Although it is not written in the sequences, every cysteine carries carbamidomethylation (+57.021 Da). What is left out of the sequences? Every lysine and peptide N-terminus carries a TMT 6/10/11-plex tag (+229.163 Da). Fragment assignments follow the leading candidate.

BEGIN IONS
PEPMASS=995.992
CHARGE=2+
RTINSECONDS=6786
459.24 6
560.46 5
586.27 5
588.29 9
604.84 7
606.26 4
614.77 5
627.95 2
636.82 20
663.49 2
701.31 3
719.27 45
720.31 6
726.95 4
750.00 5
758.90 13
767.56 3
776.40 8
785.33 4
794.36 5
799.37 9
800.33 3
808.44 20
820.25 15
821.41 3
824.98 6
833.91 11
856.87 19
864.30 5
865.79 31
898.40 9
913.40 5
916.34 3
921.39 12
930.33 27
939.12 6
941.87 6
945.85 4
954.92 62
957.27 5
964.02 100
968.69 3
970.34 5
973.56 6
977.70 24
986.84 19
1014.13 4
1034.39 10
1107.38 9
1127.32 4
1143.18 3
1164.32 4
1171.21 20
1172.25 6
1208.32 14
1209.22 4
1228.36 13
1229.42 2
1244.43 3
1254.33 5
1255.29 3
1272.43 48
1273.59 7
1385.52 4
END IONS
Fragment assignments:
mz,ion
719.27,y6+
820.25,y7+ +T
957.27,y8+ +H
1127.32,y10+ +LG
1385.52,y13+ +SGN
606.26,b4+
864.30,b7+ +SGN
1034.39,b9+ +LG
1171.21,b10+ +H
1272.43,b11+ +T
636.82,b11++
758.90,b13++ +PF
808.44,b14++ +V
865.79,b15++ +D
930.33,b16++ +E
701.31,y6-H2O+
588.29,b4-H2O+
986.84,parent-H2O++
720.31,y6+ M+1
821.41,y7+ M+1
1172.25,b10+ M+1
1273.59,b11+ M+1
Peptide candidates:
* SM(ox)AASGNLGHTPFVDEL - 0.99
Modified residues: oxidation on M2
Molecular formula: C83[13C]4H136N21[15N]O29S
Explained intensity: 44%
Backbone bonds with an ion: 9 of 16
Protein match: Cytochrome b-c1 complex subunit 2, mitochondrial (UQCRC2, P22695)
Residues: 437-453
Protein's organism: Homo sapiens
Neutral mass: 1989.969 Da

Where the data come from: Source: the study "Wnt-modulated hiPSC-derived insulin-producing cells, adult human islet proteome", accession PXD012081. Organism of origin: Homo sapiens. Enzyme used for proteolysis: trypsin. Instrument: Orbitrap Fusion (fragmentation by CID). Fragment m/z values are accurate only to about 0.5.